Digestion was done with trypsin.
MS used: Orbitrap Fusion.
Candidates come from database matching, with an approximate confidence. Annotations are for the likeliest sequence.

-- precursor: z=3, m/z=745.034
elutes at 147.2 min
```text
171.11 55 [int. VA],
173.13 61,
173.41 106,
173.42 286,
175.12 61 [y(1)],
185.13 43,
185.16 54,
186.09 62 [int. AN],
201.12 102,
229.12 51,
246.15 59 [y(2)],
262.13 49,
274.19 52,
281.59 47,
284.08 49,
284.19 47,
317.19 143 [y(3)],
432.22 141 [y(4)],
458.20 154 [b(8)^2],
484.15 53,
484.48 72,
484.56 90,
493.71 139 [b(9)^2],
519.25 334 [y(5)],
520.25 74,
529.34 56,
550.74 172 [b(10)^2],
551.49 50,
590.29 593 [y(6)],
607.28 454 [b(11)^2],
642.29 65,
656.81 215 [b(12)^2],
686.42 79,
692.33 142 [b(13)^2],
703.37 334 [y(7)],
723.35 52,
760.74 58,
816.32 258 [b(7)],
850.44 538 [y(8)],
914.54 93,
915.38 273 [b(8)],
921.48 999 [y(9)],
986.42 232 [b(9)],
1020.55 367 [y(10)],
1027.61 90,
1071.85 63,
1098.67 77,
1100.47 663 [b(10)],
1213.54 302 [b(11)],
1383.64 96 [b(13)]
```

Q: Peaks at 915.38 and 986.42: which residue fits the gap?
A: The gap comes to 71.04. The residue that fits is alanine (A), residue mass 71.04.

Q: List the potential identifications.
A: HFGETEDVANLVAFLASDAAR
Assignment confidence: confident

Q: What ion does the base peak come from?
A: The ion y(9) gives the peak at m/z 921.48; it corresponds to the last 9 residues (AFLASDAAR), charge 1+.